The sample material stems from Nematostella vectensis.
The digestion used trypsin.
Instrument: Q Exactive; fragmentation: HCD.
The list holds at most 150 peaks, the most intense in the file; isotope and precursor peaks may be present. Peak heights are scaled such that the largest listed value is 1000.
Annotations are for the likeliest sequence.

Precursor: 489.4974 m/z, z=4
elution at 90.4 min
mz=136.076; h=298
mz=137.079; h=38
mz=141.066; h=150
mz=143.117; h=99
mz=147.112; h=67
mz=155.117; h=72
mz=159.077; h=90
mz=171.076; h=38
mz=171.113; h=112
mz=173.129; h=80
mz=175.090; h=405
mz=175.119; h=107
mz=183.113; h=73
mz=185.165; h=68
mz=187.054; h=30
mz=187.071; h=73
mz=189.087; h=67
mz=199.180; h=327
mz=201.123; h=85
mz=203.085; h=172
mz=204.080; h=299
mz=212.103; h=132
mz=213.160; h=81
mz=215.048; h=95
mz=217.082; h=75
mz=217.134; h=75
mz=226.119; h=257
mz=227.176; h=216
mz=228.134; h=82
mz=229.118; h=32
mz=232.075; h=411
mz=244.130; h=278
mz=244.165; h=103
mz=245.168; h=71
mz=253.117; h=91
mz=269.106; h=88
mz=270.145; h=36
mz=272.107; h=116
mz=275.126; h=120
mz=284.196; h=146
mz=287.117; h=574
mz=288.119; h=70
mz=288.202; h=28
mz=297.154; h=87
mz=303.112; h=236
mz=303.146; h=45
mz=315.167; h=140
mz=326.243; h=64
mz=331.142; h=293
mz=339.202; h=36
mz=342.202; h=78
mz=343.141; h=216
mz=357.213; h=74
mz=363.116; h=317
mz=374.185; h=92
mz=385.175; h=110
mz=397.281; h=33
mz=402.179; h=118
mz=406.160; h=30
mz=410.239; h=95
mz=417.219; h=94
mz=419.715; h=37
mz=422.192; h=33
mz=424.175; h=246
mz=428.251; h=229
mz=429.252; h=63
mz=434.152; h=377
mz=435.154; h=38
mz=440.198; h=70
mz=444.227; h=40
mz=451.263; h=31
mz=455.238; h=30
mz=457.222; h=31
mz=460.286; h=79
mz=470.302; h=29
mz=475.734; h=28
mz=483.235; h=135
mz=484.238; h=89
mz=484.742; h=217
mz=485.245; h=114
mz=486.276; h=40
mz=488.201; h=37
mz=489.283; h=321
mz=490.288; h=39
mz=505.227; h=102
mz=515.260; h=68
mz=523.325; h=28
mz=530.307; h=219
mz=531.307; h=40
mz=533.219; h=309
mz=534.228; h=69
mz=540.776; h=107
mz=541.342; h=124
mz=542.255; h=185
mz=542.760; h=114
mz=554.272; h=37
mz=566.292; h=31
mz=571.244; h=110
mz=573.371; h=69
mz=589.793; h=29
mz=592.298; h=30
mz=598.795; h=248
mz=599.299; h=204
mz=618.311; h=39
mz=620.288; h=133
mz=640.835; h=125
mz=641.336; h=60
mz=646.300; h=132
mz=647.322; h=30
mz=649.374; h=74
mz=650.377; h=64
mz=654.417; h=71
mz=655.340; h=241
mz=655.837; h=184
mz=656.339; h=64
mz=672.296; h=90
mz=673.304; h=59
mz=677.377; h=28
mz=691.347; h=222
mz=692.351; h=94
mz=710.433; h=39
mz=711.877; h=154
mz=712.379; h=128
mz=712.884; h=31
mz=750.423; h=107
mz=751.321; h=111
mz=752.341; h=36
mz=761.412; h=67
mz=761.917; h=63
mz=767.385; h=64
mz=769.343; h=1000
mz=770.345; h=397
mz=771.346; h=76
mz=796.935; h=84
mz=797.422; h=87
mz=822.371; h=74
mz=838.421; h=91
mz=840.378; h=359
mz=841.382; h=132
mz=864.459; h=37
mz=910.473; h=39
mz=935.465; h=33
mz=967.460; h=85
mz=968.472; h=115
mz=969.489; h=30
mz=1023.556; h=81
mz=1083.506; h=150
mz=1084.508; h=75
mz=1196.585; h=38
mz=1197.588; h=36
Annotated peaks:
mz,ion
143.117,int AV-CO
171.113,int AV
175.090,a2
185.165,int VL-CO
199.180,int LL-CO
201.123,int LD-CO
203.085,b2
204.080,int AC(cam)-CO
213.160,int VL
227.176,int LL
229.118,int LD
232.075,int AC(cam)
244.130,int DK
269.106,y2-H2O
270.145,int APT
275.126,int HH
284.196,int AVL
287.117,y2
288.119,y2 iso1
303.112,int AC(cam)A
315.167,int DKA
326.243,int VLL
331.142,int C(cam)AV
342.202,int LLD
357.213,int LDK
363.116,b3
385.175,y6++
397.281,int AVLL
402.179,int AC(cam)AV
406.160,a4
422.192,int FHH
424.175,y3
428.251,int LDKA
429.252,int LDKA iso1
434.152,b4
435.154,b4 iso1
444.227,int C(cam)AVL
475.734,y8-H2O++
483.235,int PTFH
484.238,int PTFH iso1
484.742,y8++
485.245,y8++ iso1
505.227,a5
533.219,b5
542.255,y9++
542.760,y9++ iso1
571.244,y4
589.793,y10-H2O++
598.795,y10++
599.299,y10++ iso1
618.311,a6
620.288,int PTFHH
646.300,b6
655.340,y11++
655.837,y11++ iso1
656.339,y11++ iso2
672.296,y5
673.304,y5 iso1
711.877,y12++
712.379,y12++ iso1
712.884,y12++ iso2
761.412,y13++
761.917,y13++ iso1
769.343,y6
770.345,y6 iso1
771.346,y6 iso2
796.935,y14++
822.371,y7-H2O
840.378,y7
841.382,y7 iso1
968.472,y8
969.489,b9-H2O
1083.506,y9
1084.508,y9 iso1
1196.585,y10
1197.588,y10 iso1
Ranking:
1. MAC(cam)AVLLLDKAPTFHHM (99%)
Calculated monoisotopic mass: 1953.9627 Da
Precursor error: -1.1 ppm
Bond coverage: 14 of 16
Protein match: Vitellogenin (NEMVEDRAFT_v1g205229, A7S177)
Position in protein: 632-648
Observed mass: 1953.960 Da
Specificity: one end was not made by the enzyme